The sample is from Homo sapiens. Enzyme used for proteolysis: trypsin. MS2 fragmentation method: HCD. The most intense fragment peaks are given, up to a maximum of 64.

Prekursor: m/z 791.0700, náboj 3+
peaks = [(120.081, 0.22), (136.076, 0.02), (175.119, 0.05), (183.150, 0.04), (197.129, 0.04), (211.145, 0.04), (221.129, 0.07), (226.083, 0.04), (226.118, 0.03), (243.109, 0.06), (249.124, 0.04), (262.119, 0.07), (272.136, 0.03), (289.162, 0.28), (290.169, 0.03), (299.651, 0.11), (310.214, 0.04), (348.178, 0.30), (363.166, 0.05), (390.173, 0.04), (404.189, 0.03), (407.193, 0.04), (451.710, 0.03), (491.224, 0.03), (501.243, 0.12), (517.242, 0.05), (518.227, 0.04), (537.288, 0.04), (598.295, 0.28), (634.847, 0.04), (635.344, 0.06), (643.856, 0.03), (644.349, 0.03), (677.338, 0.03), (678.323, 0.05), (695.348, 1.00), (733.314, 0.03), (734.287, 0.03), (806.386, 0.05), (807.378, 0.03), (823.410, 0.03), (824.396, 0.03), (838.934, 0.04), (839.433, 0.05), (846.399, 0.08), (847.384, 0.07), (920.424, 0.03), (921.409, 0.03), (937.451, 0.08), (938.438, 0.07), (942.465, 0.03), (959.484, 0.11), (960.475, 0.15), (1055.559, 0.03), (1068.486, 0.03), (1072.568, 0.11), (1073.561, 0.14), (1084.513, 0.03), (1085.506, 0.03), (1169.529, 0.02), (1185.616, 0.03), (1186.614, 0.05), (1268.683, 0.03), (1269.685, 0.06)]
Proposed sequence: LPQYQTDLLLTFN[+0.9840]QPPPDNR
Posterior probability: 0.55
Competing matches: LPQYQTDLLLTFNQ[+0.9840]PPPDNR - 0.40
Too few site-determining ions to place the modification firmly.
Protein's organism: Homo sapiens | Measured neutral mass: 2370.188 Da
Fragment ions under the best match:
ion	m/z
y6	695.348
y6++	348.178
y5	598.295
y2	289.162
immonium F	120.081
y4	501.243
b8	959.484
y5++	299.651
b9	1072.568
b7	846.399
internal TF-CO	221.129
y8	938.438
b11-NH3	1269.685
y6-NH3	678.323
y7-NH3	806.386
y1	175.119
internal PQYQ	517.242
internal TF	249.124
internal PPPD	407.193
b2	211.145
a2	183.150
internal PQYQTD	733.314
y9	1085.506
b11-H2O	1268.683
y8-NH3	921.409
y7	823.410
internal PQ	226.118
y8-H2O	920.424
y2-NH3	272.136
b8-NH3	942.465
y6-H2O	677.338
y9-NH3	1068.486
y3	404.189
immonium Y	136.076
y10-NH3	1169.529